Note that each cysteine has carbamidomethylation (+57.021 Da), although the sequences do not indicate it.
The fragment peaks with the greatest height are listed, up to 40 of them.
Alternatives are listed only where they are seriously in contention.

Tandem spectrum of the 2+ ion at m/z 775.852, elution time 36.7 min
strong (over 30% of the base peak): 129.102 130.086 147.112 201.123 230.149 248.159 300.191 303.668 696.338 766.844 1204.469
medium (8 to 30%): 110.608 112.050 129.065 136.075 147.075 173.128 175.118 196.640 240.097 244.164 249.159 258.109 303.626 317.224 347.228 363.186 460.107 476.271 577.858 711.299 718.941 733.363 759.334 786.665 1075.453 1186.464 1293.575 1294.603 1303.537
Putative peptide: no confident match
Neutral mass: 1549.689 Da

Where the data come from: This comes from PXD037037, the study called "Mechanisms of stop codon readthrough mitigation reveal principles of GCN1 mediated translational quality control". Organisms in this study: Caenorhabditis elegans and Homo sapiens. Protease for the digest: trypsin. MS instrument: Q Exactive HF | fragmentation: HCD.